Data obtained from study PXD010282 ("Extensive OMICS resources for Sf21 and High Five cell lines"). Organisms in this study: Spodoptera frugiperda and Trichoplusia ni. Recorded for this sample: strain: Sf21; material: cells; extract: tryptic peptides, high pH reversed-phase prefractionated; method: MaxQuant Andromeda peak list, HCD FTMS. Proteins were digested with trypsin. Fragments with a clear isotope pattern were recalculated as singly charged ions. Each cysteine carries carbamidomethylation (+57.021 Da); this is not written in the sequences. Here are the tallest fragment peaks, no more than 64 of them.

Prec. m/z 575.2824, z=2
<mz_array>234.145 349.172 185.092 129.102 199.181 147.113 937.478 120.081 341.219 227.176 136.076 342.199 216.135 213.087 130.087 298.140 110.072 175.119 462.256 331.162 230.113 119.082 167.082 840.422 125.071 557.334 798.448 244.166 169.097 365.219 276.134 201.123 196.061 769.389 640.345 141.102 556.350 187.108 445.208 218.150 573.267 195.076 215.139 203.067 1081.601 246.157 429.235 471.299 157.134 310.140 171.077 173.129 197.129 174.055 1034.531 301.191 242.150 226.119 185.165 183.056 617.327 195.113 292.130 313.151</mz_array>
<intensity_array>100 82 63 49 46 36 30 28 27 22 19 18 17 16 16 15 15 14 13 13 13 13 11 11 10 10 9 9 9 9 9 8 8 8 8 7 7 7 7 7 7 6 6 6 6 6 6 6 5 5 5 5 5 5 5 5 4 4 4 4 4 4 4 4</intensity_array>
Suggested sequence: DPPAEFQFAK
Match confidence: confident, 99%
Mods: none; Elemental formula: C54H76N12O16; Calculated monoisotopic mass: 1148.5502 Da; Precursor error: +0.0 ppm; Explained intensity: 36%; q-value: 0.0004
Identified fragments: 147.113 -> y1+, 218.150 -> y2+, 365.219 -> y3+, 640.345 -> y5+, 769.389 -> y6+, 840.422 -> y7+, 937.478 -> y8+, 1034.531 -> y9+, 213.087 -> b2+, 310.140 -> b3+, 129.102 -> y1-H2O+, 130.087 -> y1-NH3+, 201.123 -> y2-NH3+, 195.076 -> b2-H2O+, 292.130 -> b3-H2O+, 185.092 -> a2+, 298.140 -> internal PAE, 445.208 -> internal PAEF, 573.267 -> internal PAEFQ, 120.081 -> immonium F